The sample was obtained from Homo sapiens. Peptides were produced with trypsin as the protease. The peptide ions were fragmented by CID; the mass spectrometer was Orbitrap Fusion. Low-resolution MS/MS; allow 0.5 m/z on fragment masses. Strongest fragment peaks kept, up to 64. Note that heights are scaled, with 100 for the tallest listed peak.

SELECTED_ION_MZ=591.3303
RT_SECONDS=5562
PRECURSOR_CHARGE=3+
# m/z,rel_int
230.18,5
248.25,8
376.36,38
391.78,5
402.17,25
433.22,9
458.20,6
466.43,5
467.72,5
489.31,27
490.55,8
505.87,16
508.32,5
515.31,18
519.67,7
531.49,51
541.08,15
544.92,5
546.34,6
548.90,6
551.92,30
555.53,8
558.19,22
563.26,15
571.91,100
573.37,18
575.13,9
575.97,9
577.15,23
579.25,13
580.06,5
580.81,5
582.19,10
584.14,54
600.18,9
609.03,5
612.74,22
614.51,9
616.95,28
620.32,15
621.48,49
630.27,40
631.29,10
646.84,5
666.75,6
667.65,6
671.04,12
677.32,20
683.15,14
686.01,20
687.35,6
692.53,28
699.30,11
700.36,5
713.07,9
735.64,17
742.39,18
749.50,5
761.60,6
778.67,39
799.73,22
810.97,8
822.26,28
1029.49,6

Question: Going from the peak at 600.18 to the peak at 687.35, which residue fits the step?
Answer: Observed difference: 87.17. Matching residue: serine (S). Residue mass: 87.03.

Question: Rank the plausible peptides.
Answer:
1. (+229.16)-AADISLDNLVEGK(+42.01)R | confident, 99%

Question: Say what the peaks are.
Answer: y3+ at 402.17, b7++ at 458.20, y12+++ at 467.72, b8++ at 515.31, y4+ at 531.49, b9++ at 571.91, b4+ at 600.18, b10++ at 621.48, y5+ at 630.27, y5+ isotope at 631.29, b11++ at 686.01, b5+ at 687.35, b13++ at 799.73, b8+ at 1029.49